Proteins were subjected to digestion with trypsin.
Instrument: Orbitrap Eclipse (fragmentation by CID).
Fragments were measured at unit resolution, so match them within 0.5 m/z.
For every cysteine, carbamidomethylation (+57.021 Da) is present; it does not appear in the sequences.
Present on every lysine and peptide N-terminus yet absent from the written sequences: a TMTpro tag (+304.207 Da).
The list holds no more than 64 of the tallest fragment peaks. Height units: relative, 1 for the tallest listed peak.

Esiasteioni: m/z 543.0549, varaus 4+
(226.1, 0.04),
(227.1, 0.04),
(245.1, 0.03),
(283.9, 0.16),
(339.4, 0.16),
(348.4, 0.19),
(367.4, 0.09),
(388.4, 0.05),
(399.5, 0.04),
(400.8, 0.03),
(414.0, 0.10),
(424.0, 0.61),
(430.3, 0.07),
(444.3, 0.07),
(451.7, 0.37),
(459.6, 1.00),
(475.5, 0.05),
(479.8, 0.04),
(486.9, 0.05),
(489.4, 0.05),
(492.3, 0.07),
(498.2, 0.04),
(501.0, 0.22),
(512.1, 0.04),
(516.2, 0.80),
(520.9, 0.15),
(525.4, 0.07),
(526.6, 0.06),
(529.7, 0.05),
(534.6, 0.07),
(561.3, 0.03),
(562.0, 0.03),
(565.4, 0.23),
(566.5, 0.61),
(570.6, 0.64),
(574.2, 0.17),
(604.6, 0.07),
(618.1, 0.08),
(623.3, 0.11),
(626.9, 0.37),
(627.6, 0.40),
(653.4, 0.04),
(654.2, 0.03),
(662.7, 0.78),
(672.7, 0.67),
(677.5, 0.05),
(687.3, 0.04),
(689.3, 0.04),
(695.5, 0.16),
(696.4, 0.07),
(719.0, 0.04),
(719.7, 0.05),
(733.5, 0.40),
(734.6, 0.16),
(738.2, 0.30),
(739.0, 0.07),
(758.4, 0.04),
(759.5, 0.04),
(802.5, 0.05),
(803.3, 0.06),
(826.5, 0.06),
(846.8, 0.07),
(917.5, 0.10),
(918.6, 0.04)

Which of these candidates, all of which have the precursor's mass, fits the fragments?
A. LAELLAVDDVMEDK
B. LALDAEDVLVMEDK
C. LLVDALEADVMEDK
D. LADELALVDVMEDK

D, LADELALVDVMEDK. Matching the b and y ions to the spectrum gives 13 for A, 11 for B, 10 for C and 18 for D.

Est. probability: 99%
Interpreted peaks:
283.9,y(2)^2+
348.4,y(3)^2+
367.4,b(4)^2+
414.0,y(4)^2+
451.7,y(1)
489.4,b(2)
516.2,b(7)^2+
520.9,y(6)^2+
565.4,b(8)^2+
566.5,y(2)
570.6,y(7)^2+
604.6,b(3)
618.1,y(8)-H2O^2+
623.3,b(9)^2+
626.9,y(8)^2+
662.7,y(9)^2+
672.7,b(10)^2+
677.5,y(3)-H2O
695.5,y(3)
696.4,y(3) M+1
719.0,y(10)^2+
733.5,b(4)
734.6,b(4) M+1
738.2,b(11)^2+
826.5,y(4)
846.8,b(5)
917.5,b(6)
918.6,b(6) M+1